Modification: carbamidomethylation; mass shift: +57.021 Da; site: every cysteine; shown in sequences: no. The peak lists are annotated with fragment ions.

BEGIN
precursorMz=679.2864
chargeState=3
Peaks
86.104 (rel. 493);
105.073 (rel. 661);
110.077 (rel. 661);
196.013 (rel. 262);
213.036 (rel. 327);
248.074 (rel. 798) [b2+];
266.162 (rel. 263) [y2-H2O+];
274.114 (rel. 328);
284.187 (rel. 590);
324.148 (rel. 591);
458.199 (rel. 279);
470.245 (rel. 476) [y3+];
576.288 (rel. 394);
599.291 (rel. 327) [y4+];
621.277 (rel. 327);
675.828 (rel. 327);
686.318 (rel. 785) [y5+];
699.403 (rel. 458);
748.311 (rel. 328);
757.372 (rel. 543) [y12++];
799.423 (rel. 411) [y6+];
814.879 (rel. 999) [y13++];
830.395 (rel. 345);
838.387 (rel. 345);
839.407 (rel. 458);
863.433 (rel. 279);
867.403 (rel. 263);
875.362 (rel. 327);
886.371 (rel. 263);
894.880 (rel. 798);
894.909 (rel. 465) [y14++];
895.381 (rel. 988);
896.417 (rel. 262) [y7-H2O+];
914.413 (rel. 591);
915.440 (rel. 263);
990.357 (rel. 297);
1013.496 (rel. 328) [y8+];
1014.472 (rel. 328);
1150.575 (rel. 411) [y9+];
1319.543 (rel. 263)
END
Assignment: SCCDYSLHVDISEWHK - high
Elemental formula: C87H126N24O29S2
Bonds covered: 9 of 15
Protein match: Dihydropyrimidinase-related protein 2 (DPYSL2, Q16555)
Position in protein: 131-146
Organism: Homo sapiens
Residues the ladder does not order: S1-C2, Y5-L7, V9-D10, W14-K16

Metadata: Sampled organism(s): Homo sapiens. Conditions of this sample: strain: induced pluripotent stem cell line 606A1, passage 46; material: cell lysate. Peptides were generated by digestion with trypsin. The data come from TripleTOF 5600.